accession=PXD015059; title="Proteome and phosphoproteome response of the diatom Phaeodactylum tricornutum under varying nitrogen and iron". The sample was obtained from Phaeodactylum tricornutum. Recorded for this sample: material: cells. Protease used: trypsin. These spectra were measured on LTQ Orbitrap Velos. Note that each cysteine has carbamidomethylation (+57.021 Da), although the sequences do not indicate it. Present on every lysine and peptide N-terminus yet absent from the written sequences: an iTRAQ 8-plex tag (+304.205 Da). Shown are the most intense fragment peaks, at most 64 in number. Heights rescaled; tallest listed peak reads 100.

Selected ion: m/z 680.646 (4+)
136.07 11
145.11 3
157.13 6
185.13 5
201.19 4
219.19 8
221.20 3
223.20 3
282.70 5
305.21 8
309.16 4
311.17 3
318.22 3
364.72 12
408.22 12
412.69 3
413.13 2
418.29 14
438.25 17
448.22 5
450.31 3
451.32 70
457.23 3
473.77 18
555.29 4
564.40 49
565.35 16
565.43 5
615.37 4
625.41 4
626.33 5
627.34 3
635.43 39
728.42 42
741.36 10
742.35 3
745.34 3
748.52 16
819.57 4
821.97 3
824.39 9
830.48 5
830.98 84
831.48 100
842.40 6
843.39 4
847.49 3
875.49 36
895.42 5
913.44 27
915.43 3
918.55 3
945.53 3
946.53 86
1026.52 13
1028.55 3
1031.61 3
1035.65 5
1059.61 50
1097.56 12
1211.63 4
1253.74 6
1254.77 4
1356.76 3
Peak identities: Imm-Y = 136.07, internal AI-CO = 157.13, internal AI = 185.13, y2^2+ = 282.70, cleaved tag = 305.21, internal PNV = 311.17, y3^2+ = 318.22, internal PPNV = 408.22, b1 = 418.29, y1 = 451.32, internal PPNVF = 555.29, y2 = 564.40, y3 = 635.43, b3 = 728.42, y4 = 748.52, y5 = 819.57, y13-H2O^2+ = 821.97, y13^2+ = 830.98, y13^2+ iso1 = 831.48, a4 = 847.49, b4 = 875.49, b5 = 946.53, a6 = 1031.61, b6 = 1059.61
Ranked matches:
* LFYFAIPPNVFADTALAIK: almost certain, 99%
Modifications: only the fixed ones
Chemical formula: C119[13C]14H203N27[15N]2O31
Monoisotopic mass: 2718.5610 Da
Share of listed intensity explained: 72%
Backbone bonds with an ion: 10 of 18
Neutral mass: 2718.555 Da
Stretches of unproven order: F2-Y3, P7-T14